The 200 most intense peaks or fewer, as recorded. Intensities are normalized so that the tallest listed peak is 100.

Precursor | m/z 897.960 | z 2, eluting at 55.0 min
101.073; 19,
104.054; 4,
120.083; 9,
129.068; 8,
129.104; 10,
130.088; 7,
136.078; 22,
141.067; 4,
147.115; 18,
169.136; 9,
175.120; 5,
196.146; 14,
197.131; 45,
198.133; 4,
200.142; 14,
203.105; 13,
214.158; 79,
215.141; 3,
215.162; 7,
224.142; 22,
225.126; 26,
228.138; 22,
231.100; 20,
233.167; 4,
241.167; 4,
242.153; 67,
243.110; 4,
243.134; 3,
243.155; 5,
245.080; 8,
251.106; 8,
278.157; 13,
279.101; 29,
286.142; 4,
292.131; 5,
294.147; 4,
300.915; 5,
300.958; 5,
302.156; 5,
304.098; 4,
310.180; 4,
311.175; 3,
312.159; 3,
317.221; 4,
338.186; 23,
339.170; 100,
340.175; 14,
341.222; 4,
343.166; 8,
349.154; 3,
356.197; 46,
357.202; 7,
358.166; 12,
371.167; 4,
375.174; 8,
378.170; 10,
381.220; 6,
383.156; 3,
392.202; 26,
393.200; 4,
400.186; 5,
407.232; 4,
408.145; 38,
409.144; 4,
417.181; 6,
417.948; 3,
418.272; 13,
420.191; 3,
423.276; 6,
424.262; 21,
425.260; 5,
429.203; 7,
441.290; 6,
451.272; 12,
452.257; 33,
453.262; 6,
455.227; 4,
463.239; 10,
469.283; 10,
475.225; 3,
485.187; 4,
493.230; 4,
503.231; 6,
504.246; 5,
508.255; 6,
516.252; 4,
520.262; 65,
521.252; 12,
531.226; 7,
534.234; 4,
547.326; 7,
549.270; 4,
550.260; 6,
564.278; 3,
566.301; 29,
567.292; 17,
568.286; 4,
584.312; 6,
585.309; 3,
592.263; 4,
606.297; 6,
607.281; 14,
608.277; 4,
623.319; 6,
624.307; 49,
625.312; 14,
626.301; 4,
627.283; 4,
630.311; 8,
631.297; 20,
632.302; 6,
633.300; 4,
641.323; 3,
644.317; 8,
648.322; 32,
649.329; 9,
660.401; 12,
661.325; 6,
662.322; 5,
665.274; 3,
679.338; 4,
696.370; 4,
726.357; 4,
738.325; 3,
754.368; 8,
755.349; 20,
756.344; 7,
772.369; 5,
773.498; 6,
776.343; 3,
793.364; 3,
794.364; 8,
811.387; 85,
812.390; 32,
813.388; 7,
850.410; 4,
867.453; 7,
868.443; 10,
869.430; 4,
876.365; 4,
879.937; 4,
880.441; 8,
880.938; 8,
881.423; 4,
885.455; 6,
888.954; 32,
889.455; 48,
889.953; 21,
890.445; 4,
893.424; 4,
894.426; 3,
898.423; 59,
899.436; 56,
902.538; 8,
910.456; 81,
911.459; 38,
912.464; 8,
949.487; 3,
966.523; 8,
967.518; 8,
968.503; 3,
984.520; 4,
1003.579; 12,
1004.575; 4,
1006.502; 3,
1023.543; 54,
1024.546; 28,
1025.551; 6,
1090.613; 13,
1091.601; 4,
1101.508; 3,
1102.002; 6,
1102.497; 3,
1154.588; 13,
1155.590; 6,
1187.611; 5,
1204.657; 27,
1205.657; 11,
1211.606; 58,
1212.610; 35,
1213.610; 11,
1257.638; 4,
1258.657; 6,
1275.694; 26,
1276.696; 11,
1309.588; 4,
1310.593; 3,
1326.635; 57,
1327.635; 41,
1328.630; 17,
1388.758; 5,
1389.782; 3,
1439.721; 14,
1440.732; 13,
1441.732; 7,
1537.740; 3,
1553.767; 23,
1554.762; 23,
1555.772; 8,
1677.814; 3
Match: QLNLDGMIVYQGANMK (confidence 99%)
Modifications: none
Formula: C77H127N21O24S2
Calculated mass: 1793.8804 Da
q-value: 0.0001
Order not fixed by the main ion series: Q1-L2
Explained peaks: a_1 (101.073), immonium M (104.054), int GA (129.068), y_1-H2O (129.104), y_1-NH3 (130.088), immonium Y (136.078), y_1 (147.115), int LN-CO (200.142), a_2 (214.158), a_2 isotope (215.162), b_2-H2O (224.142), b_2-NH3 (225.126), int LN (228.138), b_2 (242.153), int GAN (243.110), b_2 isotope (243.155), y_2 (278.157), int LDG (286.142), int YQ (292.131), int GMI (302.156), int DGM (304.098), b_3-H2O (338.186), b_3-NH3 (339.170), b_3-NH3 isotope (340.175), int LNL (341.222), int NLD (343.166), int YQG (349.154), b_3 (356.197), b_3 isotope (357.202), y_3-NH3 (375.174), y_3 (392.202), int NLDG (400.186), int YQGA (420.191), a_4 (441.290), b_4-H2O (451.272), b_4-NH3 (452.257), b_4-NH3 isotope (453.262), y_4 (463.239), b_4 (469.283), y_5-NH3 (503.231), y_5 (520.262), b_5-H2O (566.301), b_5 (584.312), b_6-H2O (623.319), b_6-NH3 (624.307), b_6-NH3 isotope (625.312), y_6-NH3 (631.297), y_6-NH3 isotope (632.302), y_6-NH3 2nd isotope (633.300), y_6 (648.322), y_6 isotope (649.329), b_7-H2O (754.368), b_7-NH3 (755.349), b_7 (772.369), y_7-NH3 (794.364), y_7 (811.387), y_7 isotope (812.390), y_7 2nd isotope (813.388), b_8-H2O (867.453), b_8 (885.455), p-H2O(2+) (888.954), p-H2O(2+) isotope (889.455), p-H2O(2+) 2nd isotope (889.953), y_8-NH3 (893.424), y_8-NH3 isotope (894.426), y_8 (910.456), y_8 isotope (911.459), y_8 2nd isotope (912.464), b_9-H2O (966.523), b_9-H2O isotope (967.518), y_9 (1023.543), y_9 isotope (1024.546), y_9 2nd isotope (1025.551), y_10 (1154.588), y_10 isotope (1155.590), y_11 (1211.606), y_11 isotope (1212.610), y_11 2nd isotope (1213.610), b_11-H2O (1257.638), y_12 (1326.635), y_12 isotope (1327.635), y_12 2nd isotope (1328.630), y_13 (1439.721), y_13 isotope (1440.732), y_13 2nd isotope (1441.732), y_14 (1553.767), y_14 isotope (1554.762), y_14 2nd isotope (1555.772)

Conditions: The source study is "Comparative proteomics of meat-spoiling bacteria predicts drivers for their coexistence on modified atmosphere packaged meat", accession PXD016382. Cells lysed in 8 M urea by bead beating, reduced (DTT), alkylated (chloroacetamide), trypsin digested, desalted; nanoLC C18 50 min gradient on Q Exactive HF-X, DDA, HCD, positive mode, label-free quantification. Sample details: material: bacterial cells; medium: meat simulation medium; time: exponential growth phase. The proteins were cleaved with trypsin. Run on Q Exactive HF-X, fragmented with HCD.